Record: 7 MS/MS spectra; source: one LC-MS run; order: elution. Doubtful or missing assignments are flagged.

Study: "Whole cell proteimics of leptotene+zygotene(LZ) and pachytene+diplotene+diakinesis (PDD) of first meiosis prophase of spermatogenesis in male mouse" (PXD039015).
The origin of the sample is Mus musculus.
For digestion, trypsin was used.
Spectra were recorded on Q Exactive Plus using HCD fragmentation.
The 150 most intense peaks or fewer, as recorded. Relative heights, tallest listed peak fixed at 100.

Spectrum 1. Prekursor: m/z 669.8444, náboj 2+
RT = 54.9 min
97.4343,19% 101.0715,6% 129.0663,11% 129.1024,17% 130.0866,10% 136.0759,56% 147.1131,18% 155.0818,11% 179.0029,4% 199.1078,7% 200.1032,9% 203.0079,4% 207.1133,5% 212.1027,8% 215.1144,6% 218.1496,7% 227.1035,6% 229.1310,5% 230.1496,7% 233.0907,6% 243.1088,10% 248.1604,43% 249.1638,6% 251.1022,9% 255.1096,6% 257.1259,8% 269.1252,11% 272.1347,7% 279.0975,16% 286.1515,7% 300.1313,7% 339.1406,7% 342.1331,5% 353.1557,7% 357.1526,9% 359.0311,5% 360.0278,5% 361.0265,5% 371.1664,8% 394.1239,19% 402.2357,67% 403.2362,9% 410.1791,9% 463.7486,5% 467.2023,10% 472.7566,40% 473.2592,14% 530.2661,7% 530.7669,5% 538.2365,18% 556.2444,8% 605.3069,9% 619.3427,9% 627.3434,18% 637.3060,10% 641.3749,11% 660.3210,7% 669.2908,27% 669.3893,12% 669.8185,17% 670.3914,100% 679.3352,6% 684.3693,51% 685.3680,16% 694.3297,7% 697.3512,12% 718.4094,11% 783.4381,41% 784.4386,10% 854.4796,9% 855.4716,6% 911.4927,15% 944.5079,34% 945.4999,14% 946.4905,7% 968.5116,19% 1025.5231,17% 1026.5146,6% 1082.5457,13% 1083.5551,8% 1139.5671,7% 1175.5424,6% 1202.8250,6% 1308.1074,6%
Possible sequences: none found

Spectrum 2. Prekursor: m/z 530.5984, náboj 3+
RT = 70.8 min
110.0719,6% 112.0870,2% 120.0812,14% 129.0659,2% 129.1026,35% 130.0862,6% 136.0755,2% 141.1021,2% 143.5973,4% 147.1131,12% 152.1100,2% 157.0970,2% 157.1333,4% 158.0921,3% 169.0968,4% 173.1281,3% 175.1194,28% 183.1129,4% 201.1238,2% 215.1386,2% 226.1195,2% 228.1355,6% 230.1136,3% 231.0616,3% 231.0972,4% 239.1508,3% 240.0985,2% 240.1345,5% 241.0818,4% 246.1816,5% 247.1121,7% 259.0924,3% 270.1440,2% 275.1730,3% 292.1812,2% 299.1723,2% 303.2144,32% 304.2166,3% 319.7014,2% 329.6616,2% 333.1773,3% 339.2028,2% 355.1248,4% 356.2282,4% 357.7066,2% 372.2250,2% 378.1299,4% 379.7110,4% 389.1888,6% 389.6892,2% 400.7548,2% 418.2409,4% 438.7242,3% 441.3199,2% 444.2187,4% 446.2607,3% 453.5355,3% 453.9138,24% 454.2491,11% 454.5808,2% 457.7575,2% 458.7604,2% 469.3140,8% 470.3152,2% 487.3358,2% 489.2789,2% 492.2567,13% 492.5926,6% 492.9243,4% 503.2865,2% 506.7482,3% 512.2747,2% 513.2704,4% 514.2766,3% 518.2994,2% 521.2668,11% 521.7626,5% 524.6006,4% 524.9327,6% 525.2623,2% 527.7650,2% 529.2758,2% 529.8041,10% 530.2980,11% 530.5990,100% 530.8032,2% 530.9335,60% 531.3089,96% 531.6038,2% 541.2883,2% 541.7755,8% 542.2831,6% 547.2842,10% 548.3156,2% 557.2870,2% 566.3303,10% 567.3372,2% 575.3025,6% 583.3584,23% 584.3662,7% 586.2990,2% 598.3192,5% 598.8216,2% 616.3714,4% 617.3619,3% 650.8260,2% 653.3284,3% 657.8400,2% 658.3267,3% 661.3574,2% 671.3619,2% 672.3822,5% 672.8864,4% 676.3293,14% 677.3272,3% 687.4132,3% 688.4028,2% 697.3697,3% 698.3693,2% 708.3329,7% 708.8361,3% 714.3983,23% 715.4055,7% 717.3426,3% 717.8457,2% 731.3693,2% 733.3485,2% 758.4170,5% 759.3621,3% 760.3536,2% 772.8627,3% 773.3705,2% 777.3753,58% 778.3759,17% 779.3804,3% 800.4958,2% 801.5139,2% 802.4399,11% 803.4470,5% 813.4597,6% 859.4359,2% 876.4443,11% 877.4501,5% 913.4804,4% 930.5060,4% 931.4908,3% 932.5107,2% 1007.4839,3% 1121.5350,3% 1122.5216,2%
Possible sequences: unassigned
Some peaks fit a peptide that may have been co-isolated: KGVAINMVTEEDKR (3+, m/z 530.62): y1 175.1194, y2 303.2144, b4 356.2282, y3 418.2409, b5 469.3140, y4 547.2842, b6 583.3584, y5 676.3293, b7 714.3983, y6 777.3753, b8 813.4597, y7 876.4443, y8 1007.4839

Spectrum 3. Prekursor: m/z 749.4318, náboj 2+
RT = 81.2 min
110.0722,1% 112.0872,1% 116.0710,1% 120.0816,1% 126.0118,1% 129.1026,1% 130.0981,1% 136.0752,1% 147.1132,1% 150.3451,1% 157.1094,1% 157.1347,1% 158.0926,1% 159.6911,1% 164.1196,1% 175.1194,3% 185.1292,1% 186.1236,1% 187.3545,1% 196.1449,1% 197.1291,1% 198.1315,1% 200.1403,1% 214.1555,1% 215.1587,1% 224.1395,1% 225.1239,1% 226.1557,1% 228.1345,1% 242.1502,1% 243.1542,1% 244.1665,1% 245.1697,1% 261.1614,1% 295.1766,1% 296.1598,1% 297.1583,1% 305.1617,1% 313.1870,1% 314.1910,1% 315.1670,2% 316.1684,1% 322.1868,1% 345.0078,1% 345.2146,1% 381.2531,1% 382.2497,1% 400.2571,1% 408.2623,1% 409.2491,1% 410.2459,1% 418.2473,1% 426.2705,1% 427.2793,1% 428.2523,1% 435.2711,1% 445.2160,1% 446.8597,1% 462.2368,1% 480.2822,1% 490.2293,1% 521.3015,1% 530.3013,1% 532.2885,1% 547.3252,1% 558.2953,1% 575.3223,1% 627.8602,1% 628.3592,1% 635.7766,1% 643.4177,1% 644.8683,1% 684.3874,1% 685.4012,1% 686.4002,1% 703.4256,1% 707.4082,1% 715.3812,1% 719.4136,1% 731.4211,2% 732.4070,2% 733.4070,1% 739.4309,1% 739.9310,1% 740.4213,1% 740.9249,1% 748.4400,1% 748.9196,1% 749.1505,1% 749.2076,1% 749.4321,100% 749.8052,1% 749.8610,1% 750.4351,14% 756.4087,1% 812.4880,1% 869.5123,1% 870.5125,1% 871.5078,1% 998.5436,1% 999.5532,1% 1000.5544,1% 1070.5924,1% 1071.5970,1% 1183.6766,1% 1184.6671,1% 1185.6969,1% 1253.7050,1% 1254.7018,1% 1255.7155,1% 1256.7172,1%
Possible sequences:
  NLVTATLNIQWPK: 0.35
  something unlisted: 0.65
Annotation:
- 129.1026: y1-18
- 147.1132: y1
- 200.1403: a2
- 226.1557: y2-18
- 228.1345: b2
- 244.1665: y2
- 245.1697: y2 isotope
- 400.2571: a4
- 410.2459: b4-18
- 428.2523: b4
- 558.2953: y4
- 740.4213: parent-18^2
- 740.9249: parent-18^2 isotope
- 999.5532: y8
- 1000.5544: y8 isotope
- 1070.5924: y9
- 1071.5970: y9 isotope
- 1253.7050: y11-17
- 1254.7018: b11
- 1255.7155: b11 isotope
- 1256.7172: b11 2nd isotope
Further peaks fit a co-eluting peptide: QLALAEGKPIETPK (2+, m/z 747.93): b2 242.1502, b3 313.1870, y3 345.2146, b4 426.2705, y7 812.4880, y8 869.5123

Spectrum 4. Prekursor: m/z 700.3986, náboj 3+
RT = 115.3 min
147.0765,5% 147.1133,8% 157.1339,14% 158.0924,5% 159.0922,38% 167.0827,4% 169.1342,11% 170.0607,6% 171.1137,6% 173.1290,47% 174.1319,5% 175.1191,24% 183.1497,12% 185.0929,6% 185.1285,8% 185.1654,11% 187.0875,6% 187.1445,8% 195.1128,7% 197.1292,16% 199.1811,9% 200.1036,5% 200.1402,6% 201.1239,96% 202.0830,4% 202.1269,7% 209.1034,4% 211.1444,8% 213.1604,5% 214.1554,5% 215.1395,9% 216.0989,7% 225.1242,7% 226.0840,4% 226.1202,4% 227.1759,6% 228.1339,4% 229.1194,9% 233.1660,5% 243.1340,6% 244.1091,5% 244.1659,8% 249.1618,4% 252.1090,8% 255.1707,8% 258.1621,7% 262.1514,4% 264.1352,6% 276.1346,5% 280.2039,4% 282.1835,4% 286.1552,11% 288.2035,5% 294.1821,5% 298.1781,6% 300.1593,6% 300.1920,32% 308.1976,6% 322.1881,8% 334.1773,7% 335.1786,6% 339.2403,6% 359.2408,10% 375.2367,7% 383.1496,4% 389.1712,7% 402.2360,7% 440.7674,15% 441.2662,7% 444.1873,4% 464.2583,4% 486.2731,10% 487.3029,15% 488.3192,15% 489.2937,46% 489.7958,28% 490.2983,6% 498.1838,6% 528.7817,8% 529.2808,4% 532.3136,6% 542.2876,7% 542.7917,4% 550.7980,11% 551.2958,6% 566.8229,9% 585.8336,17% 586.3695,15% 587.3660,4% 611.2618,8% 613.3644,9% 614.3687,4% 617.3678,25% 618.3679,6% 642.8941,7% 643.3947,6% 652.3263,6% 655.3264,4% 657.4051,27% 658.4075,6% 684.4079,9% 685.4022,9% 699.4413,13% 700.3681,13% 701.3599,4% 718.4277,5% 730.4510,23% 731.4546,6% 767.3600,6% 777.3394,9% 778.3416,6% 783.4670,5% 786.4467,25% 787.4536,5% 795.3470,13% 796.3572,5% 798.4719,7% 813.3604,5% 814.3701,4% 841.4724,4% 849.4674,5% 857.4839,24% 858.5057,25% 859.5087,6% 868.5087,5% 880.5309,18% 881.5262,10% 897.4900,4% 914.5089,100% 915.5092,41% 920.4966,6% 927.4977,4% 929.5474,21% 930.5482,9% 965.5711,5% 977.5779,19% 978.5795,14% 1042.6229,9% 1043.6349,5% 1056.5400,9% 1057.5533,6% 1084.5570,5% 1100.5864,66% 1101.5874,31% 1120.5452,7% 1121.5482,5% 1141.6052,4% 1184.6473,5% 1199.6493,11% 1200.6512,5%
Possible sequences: unassigned

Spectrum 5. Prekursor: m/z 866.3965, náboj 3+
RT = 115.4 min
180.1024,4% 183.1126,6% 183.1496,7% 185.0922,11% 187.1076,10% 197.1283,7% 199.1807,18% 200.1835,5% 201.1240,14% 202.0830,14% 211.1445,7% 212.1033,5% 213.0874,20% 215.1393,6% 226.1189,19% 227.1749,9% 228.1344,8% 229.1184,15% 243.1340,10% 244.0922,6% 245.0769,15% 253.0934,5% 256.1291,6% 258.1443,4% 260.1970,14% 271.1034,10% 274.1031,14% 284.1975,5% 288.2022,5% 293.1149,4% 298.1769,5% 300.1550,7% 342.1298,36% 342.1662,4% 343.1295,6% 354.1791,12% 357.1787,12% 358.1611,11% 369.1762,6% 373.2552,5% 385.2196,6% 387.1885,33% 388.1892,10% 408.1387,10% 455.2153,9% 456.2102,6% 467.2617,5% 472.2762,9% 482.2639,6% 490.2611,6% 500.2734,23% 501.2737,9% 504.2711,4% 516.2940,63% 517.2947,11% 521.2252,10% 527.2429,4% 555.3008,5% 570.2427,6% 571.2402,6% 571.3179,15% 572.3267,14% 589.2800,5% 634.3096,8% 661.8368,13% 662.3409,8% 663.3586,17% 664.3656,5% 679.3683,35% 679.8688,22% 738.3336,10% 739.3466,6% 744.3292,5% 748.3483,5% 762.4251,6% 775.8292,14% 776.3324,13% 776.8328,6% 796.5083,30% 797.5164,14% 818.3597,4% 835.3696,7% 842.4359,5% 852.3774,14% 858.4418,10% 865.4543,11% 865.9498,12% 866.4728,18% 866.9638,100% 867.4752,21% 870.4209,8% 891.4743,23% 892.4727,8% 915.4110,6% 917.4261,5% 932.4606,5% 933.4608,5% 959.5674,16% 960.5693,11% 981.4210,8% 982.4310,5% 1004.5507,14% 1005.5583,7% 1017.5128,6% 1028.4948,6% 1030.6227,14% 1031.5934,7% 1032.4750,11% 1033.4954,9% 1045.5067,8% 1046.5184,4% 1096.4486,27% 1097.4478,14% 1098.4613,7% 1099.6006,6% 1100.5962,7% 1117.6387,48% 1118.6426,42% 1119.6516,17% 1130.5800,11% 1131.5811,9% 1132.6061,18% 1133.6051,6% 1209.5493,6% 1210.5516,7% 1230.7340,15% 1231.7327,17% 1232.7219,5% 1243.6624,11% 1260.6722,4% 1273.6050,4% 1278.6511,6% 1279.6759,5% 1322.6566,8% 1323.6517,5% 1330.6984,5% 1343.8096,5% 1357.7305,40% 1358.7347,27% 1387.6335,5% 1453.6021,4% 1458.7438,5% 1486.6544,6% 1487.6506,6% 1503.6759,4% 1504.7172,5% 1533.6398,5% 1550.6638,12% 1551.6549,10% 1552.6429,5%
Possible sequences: no reliable match
Some peaks fit a peptide that may have been co-isolated: VSSTPQQIEVFPPFR (2+, m/z 866.46): b2 187.1076, y4 516.2940, y5 663.3586, y6 762.4251, y7 891.4743, y8 1004.5507, y10 1260.6722, y11 1357.7305

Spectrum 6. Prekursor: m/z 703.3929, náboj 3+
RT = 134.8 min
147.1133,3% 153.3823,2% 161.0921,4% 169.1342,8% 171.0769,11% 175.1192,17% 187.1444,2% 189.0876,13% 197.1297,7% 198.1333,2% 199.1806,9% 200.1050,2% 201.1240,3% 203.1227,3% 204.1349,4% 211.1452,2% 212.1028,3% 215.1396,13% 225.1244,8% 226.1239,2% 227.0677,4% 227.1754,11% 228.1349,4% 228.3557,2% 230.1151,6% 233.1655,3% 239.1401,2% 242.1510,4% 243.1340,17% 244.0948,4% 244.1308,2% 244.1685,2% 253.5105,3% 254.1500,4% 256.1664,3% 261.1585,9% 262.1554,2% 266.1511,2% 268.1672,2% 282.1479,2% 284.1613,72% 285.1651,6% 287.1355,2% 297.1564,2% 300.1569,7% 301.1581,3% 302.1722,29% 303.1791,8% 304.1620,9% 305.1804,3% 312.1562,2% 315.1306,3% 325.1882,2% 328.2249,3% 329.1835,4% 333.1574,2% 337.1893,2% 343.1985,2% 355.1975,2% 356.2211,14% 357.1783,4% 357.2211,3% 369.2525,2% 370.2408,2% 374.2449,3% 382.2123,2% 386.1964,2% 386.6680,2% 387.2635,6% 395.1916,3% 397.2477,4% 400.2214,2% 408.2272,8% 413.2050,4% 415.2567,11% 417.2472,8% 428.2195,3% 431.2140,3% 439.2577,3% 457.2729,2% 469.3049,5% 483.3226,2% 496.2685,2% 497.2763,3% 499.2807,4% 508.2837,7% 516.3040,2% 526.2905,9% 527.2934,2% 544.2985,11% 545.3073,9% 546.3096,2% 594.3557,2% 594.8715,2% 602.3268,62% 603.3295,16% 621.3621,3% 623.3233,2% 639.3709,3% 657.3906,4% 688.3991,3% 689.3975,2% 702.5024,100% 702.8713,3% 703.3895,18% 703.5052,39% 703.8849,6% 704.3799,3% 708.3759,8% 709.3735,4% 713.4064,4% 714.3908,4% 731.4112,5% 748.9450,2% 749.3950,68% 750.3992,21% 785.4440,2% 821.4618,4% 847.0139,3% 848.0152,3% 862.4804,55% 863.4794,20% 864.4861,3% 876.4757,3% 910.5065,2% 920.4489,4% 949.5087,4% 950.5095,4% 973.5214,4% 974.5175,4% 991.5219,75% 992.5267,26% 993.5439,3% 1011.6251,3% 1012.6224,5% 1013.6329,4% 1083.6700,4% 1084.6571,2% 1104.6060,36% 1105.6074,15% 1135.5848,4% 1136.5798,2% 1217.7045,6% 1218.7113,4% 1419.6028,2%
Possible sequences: none found

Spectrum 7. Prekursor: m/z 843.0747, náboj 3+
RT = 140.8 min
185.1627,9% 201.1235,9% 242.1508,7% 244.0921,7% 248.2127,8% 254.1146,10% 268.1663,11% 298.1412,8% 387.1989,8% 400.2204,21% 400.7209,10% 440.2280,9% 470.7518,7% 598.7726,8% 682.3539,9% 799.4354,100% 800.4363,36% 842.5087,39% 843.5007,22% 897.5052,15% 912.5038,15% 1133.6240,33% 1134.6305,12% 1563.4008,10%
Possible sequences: no confident match